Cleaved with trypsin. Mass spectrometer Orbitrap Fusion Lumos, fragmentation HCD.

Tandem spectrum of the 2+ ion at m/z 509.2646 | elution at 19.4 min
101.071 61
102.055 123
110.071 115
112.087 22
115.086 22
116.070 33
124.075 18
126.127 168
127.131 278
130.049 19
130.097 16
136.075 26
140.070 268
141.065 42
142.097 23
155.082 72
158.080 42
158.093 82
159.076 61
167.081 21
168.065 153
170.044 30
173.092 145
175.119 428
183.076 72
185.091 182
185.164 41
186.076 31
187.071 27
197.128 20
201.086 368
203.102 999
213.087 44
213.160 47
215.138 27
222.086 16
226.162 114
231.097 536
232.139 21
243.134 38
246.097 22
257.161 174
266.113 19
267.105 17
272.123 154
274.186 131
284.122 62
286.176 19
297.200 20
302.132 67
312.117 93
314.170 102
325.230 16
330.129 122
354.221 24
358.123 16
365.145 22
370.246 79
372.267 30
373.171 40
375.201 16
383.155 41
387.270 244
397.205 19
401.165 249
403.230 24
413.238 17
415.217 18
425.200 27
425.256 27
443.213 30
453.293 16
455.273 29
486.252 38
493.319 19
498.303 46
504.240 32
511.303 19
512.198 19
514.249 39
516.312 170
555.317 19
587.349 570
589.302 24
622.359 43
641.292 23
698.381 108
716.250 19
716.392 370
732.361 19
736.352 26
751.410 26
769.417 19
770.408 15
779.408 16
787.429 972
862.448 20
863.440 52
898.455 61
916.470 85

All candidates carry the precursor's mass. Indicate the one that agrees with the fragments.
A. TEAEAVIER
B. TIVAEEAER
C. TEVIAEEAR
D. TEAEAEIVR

Option: D; peptide: TEAEAEIVR.

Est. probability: 99%
Assigned peaks:
ion	m/z
y1	175.119
y2	274.186
y3	387.270
y4	516.312
y5	587.349
y6	716.392
y7	787.429
y8	916.470
b2	231.097
b3	302.132
y1-NH3	158.093
y2-NH3	257.161
y3-NH3	370.246
y4-H2O	498.303
y6-H2O	698.381
y7-H2O	769.417
y7-NH3	770.408
y8-H2O	898.455
b2-H2O	213.087
b3-H2O	284.122
a2	203.102
internal EA-CO	173.092
internal EA-H2O	183.076
internal IV-CO	185.164
internal EA	201.086
internal IV	213.160
internal EI-CO	215.138
internal EI	243.134
internal AEA	272.123
internal EAE-H2O	312.117
internal AEI	314.170
internal EAE	330.129
internal EAEA	401.165
internal AEIV	413.238
internal EAEI	443.213
E immonium	102.055
R-NH3 immonium	112.087